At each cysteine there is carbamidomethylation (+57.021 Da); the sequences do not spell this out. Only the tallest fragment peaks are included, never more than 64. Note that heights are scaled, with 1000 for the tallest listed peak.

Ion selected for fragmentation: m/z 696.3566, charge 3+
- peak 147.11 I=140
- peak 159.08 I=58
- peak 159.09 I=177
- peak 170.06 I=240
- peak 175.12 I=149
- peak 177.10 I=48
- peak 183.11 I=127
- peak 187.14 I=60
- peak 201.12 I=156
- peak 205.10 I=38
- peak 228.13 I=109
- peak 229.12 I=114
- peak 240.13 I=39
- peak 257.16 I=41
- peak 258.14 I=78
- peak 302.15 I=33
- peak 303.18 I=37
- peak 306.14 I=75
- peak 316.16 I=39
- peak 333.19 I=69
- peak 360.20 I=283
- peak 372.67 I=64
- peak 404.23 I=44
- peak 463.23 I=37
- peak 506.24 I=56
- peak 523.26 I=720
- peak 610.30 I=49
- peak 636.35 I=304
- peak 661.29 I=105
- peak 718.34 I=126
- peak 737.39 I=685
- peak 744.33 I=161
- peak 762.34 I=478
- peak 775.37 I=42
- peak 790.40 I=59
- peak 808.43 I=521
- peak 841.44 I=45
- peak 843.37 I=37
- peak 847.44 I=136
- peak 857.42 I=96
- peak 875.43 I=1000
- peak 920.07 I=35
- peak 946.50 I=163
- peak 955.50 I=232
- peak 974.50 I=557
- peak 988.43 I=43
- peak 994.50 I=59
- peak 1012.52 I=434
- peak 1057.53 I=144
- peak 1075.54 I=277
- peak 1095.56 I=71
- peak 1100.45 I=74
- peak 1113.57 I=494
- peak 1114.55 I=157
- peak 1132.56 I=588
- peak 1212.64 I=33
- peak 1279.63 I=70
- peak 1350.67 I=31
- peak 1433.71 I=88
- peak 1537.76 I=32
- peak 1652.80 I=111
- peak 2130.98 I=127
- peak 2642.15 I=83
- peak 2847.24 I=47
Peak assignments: no assignments
Best candidate: unknown

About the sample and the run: The sample derives from Caenorhabditis elegans. Conditions of this sample: material: whole worm lysate, RNA bait pulldown; time: gravid adult; medium: NGM plates with E. coli HB101. The peptides result from digestion with trypsin. Spectrometer: Q Exactive. Fragment m/z values are singly charged equivalents where a charge could be assigned, and as recorded otherwise.